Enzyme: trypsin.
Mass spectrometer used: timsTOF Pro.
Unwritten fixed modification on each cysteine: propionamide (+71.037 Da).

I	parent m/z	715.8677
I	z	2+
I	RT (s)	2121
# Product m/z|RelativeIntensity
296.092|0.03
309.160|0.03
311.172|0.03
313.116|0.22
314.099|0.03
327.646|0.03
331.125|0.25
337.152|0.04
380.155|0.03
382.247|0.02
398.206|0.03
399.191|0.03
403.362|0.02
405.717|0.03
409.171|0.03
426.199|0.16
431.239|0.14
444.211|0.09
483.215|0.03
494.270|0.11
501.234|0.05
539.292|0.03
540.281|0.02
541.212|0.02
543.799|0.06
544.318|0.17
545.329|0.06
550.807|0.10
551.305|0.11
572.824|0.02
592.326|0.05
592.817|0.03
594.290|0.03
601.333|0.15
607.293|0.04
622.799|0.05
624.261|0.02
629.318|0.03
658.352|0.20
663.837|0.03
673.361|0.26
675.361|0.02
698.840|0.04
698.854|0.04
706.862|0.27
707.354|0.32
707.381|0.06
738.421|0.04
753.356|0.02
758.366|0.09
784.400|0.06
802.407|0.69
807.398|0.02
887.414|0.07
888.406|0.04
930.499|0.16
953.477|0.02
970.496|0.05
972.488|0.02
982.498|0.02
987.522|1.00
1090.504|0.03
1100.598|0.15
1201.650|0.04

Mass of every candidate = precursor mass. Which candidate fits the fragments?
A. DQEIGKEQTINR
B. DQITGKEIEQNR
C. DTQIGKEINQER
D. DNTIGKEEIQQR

The answer is D, DNTIGKEEIQQR. Tally of matched b and y ions: 1 for A, 1 for B, 2 for C and 18 for D.

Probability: 0.99
Peak assignments: 431.239 y3; 544.318 y4; 673.361 y5; 802.407 y6; 930.499 y7; 987.522 y8; 494.270 y8++; 1100.598 y9; 550.807 y9++; 1201.650 y10; 601.333 y10++; 658.352 y11++; 331.125 b3; 444.211 b4; 501.234 b5; 629.318 b6; 758.366 b7; 887.414 b8; 784.400 y6-H2O; 970.496 y8-NH3; 592.326 y10-H2O++; 592.817 y10-NH3++; 313.116 b3-H2O; 314.099 b3-NH3; 426.199 b4-H2O; 483.215 b5-H2O; 982.498 b9-H2O; 706.862 precursor-H2O++; 707.354 precursor-NH3++; 551.305 y9++ M+1